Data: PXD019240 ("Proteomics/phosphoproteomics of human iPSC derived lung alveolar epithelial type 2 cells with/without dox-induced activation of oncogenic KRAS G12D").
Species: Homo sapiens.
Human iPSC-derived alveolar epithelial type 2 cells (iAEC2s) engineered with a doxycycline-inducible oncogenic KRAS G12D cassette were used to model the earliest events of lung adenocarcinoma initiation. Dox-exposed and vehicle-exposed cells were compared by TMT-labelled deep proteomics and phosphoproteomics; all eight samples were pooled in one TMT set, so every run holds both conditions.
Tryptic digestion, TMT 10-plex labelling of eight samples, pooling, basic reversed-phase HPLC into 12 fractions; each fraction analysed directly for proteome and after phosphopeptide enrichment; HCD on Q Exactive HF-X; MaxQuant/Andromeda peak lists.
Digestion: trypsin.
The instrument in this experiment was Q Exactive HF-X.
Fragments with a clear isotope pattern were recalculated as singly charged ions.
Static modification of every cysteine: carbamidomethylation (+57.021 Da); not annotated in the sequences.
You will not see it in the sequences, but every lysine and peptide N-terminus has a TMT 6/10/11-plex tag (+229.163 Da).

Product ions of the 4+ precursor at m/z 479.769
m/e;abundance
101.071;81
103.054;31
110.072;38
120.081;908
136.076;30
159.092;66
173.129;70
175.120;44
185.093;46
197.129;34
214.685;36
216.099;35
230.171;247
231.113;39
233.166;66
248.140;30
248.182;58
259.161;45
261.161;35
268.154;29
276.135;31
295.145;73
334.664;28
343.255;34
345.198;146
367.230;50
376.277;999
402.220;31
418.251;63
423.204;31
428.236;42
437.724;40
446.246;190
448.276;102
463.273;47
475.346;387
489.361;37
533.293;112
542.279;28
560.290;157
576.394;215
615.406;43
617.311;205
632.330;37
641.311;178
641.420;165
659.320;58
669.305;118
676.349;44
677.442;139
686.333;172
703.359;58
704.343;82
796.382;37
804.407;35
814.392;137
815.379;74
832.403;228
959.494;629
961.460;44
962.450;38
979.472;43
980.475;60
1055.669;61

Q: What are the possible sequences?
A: DTNGSQFFITTVK [99%]

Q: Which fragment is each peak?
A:
y1: 376.277
y2: 475.346
y3: 576.394
y4: 677.442
b1: 345.198
b2: 446.246
b3: 560.290
b4: 617.311
b5: 704.343
b6: 832.403
b7: 979.472
b2-H2O: 428.236
b3-H2O: 542.279
b5-H2O: 686.333
b6-H2O: 814.392
b6-NH3: 815.379
b7-H2O: 961.460
b7-NH3: 962.450
a2: 418.251
a5: 676.349
a6: 804.407
int TN: 216.099
int FI-CO: 233.166
int QF-CO: 248.140
int FI: 261.161
int QF: 276.135
int FF: 295.145
int QFF: 423.204
Q immonium: 101.071
F immonium: 120.081
tag ion: 230.171

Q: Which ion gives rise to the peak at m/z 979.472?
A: The peak at m/z 979.472 is the ion b7, which here means the first 7 residues (DTNGSQF), charge 1+.

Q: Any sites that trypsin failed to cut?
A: It has none.